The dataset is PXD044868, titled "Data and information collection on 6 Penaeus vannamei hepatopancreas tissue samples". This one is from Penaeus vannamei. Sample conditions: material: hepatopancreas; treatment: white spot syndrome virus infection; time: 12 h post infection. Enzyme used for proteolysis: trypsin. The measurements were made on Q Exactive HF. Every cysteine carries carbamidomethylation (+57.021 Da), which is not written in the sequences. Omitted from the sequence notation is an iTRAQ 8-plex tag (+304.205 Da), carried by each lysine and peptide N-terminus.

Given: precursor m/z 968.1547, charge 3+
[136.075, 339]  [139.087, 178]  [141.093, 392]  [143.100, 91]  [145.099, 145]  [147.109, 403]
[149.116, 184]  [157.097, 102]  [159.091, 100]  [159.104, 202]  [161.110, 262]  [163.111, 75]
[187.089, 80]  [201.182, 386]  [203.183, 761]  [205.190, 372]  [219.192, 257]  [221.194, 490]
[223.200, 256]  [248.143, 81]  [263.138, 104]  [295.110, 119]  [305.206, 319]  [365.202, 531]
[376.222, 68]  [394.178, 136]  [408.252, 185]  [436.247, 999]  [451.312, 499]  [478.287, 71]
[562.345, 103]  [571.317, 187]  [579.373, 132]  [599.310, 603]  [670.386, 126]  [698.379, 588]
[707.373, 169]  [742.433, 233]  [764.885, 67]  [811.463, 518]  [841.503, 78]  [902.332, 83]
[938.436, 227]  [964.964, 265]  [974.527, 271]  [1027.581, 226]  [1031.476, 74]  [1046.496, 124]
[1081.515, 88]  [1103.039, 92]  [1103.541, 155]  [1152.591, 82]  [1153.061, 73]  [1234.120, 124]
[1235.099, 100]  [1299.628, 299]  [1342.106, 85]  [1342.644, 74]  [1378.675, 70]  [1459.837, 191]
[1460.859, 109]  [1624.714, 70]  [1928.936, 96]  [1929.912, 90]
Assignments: 451.312 -> y1 +K; 579.373 -> y2 +Q; 742.433 -> y3 +Y; 841.503 -> y4 +V; 1027.581 -> y5 +W; 707.373 -> y8^2 +RDD; 764.885 -> y9^2 +D; 1928.936 -> y13; 964.964 -> y13^2; 1046.496 -> y14^2 +Y; 1103.039 -> y15^2 +L; 1234.120 -> y17^2 +YV; 436.247 -> b1 +M; 599.310 -> b2 +Y; 698.379 -> b3 +V; 811.463 -> b4 +L; 974.527 -> b5 +Y; 938.436 -> b13^2; 1031.476 -> b14^2 +W; 562.345 -> y2-NH3; 408.252 -> a1; 571.317 -> a2; 670.386 -> a3; 263.138 -> int. YV; 376.222 -> int. YVL; 136.075 -> imm Y; 159.091 -> imm W; 1103.541 -> y15^2+i
Ranking:
- MYVLYPSSEDRDDWVYQK (confidence 0.99)
Mods: only the fixed ones; Formula: C118[13C]14H196N30[15N]2O39S; Calculated mass: 2901.4469 Da; Bond coverage: 12 of 17; Source protein: VCBS repeat-containing protein (C7M84_000902, A0A423TV81)